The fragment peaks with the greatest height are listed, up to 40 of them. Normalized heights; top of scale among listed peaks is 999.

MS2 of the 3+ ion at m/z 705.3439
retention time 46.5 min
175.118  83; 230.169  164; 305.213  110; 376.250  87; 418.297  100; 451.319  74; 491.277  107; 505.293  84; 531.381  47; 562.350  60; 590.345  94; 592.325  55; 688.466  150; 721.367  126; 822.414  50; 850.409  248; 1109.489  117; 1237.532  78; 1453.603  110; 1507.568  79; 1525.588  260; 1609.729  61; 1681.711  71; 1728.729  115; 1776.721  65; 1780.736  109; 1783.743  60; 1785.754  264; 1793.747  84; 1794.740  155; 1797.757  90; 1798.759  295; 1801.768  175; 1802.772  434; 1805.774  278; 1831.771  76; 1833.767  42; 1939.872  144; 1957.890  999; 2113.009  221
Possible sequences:
1) [TMTpro]-AESEEMETSQAGSK[TMTpro] with a sodium ion in place of a proton (+21.982 Da); the site is not settled, probability 0.40
Ion assignments: 850.409 = b5, 721.367 = b4, 305.213 = tag ion, 376.250 = b1, 505.293 = b2, 451.319 = y1, 1609.729 = y12, 592.325 = b3, 822.414 = a5

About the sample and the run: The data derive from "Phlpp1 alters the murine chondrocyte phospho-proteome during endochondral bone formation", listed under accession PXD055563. Organism(s): Mus musculus. Sample details: material: chondrocytes; extract: total protein (unenriched); fraction: 11. Cleavage enzyme: trypsin. Instrument: Orbitrap Fusion Lumos.